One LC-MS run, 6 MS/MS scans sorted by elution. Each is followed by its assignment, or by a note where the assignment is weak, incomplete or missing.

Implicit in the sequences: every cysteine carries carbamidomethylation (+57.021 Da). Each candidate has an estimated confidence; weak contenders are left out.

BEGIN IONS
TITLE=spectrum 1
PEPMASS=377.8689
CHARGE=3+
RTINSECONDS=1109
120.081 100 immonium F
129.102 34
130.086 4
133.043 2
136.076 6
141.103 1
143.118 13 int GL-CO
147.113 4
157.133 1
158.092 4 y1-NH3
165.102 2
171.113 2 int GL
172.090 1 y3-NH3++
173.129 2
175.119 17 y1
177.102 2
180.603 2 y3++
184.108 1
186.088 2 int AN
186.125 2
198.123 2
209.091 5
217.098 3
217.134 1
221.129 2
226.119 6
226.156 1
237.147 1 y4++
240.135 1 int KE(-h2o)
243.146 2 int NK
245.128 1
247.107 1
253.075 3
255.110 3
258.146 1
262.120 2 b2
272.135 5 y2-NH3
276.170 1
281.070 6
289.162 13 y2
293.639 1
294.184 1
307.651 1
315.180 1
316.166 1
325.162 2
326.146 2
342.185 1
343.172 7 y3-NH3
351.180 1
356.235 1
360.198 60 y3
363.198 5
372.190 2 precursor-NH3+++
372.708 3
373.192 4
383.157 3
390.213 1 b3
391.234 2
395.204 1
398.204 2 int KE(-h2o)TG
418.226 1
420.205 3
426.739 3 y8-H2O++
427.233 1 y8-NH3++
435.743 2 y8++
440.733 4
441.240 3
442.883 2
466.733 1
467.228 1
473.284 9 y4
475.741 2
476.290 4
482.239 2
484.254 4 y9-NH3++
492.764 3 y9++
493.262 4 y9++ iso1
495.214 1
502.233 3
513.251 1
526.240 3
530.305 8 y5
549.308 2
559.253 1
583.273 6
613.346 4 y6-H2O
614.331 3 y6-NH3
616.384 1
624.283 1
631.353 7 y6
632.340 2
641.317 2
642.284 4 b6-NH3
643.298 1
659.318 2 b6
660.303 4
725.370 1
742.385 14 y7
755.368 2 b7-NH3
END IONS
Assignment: FNKE(-h2o)TGLANR
Probability correct: 0.85
Next best: FNKET(-h2o)GLANR 0.05

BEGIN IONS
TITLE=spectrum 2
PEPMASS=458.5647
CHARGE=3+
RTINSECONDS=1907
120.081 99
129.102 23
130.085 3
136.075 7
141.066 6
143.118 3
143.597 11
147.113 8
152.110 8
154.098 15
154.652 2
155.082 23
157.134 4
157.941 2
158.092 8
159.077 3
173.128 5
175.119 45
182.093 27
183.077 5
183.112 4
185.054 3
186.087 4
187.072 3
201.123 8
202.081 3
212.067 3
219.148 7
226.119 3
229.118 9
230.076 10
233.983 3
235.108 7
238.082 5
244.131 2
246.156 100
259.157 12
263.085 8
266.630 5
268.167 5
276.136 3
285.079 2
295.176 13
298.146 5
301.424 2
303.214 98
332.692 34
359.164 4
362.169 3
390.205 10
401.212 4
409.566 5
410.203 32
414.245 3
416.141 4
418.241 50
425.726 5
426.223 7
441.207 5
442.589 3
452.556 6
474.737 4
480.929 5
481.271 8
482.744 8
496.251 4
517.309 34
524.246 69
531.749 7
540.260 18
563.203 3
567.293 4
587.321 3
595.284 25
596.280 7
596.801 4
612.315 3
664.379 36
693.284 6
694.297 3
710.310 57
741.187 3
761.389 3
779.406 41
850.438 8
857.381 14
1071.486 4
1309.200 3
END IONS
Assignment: no peptide assigned

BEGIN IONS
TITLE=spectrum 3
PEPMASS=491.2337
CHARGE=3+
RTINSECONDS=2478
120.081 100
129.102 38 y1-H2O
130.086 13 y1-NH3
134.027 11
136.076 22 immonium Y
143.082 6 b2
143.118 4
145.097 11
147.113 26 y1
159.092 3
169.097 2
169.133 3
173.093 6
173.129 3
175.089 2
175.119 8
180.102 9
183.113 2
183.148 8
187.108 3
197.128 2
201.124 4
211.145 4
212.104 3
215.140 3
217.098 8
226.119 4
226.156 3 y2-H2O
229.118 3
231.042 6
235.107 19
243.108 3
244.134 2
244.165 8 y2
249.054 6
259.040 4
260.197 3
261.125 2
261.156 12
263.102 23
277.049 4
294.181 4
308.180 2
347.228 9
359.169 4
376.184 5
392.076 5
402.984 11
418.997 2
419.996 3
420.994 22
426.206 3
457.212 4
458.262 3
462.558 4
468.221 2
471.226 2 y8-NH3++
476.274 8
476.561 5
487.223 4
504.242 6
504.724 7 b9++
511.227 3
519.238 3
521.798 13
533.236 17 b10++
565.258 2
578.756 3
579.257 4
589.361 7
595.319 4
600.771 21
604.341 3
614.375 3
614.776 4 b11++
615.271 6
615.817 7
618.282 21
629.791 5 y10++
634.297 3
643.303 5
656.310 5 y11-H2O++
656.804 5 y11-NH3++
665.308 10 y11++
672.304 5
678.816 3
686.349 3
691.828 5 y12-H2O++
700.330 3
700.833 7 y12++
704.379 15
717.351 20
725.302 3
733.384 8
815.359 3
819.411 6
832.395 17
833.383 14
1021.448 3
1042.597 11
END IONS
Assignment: AAAHYTLIEGYPK, carrying a calcium ion in place of two protons (+37.947 Da) at an undetermined site
Probability correct: 0.90
Next best: none close

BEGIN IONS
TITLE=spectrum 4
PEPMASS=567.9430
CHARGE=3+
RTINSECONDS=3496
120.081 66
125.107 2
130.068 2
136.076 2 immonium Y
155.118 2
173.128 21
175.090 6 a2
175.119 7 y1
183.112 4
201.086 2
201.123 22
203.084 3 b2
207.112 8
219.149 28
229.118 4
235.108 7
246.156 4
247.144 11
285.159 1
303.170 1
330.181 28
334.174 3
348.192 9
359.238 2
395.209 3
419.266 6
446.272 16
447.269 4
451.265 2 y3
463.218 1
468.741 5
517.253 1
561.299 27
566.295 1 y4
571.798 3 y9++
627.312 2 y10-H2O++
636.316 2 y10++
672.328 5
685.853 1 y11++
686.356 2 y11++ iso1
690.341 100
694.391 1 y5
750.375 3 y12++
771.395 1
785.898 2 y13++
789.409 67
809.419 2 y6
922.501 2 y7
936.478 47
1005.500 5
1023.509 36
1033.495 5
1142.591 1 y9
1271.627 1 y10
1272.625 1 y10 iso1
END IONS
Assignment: MAEVEGYIN(deam)KDYLR
Probability correct: 0.90
Next best: none close

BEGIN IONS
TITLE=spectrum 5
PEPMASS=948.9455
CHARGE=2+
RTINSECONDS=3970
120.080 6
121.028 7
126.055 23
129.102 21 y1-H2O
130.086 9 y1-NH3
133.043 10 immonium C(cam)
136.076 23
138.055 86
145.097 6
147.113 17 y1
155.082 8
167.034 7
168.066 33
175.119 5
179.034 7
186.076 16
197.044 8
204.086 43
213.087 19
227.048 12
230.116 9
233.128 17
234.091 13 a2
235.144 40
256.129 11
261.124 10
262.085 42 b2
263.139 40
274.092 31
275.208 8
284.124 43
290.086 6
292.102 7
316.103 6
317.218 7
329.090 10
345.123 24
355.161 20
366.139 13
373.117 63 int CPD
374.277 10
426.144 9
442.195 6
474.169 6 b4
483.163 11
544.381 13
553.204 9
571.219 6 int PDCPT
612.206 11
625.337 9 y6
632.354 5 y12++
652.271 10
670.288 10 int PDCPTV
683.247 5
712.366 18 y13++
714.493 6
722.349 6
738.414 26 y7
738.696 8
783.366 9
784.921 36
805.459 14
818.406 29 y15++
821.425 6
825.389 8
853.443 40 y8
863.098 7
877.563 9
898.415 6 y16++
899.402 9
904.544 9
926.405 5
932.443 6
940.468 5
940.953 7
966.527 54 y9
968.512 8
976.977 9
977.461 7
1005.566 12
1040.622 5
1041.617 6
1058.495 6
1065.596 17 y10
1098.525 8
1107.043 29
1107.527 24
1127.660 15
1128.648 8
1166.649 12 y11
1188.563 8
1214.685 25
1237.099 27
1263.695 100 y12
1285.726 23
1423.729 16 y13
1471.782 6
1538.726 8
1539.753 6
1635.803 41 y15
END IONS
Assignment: TCPDCPTVIDLN(-nh3)GPQVK
Probability correct: 0.40
Next best: TCPDCPTVIDLNGPQ(-nh3)VK 0.30

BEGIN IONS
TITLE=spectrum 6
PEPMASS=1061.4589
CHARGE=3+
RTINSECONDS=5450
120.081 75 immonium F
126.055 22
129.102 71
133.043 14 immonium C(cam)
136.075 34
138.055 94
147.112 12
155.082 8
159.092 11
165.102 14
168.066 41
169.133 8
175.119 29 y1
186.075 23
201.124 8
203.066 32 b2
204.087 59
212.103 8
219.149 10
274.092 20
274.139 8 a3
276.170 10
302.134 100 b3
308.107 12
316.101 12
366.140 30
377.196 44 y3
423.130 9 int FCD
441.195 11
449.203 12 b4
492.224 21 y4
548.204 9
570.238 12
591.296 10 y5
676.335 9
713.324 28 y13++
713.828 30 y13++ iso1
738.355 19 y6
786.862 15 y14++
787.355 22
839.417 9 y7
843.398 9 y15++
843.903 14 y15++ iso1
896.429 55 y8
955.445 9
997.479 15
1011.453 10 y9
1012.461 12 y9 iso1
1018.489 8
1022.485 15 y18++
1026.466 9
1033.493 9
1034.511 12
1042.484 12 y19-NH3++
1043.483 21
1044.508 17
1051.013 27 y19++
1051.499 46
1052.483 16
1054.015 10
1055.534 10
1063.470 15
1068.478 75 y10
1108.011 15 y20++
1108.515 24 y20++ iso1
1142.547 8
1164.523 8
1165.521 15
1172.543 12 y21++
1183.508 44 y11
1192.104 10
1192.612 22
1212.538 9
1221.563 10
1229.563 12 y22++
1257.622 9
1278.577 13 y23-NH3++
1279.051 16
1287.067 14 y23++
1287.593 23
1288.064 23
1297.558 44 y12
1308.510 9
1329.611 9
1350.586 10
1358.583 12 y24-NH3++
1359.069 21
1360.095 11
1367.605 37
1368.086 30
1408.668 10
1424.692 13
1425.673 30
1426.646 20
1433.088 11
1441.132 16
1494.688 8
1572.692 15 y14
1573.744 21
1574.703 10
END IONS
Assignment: SDVFCDNENGPNFLFKNN(deam)GDGTFVDMAR selected as M+1
Probability correct: 0.90
Next best: none close

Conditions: In terms of species, the sample is from Dicentrarchus labrax. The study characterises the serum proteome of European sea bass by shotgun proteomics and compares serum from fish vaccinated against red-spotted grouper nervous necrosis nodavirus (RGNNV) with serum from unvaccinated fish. Recorded for this sample: material: blood serum. enzyme=trypsin. Tandem mass spectra were obtained on Orbitrap Exploris 480.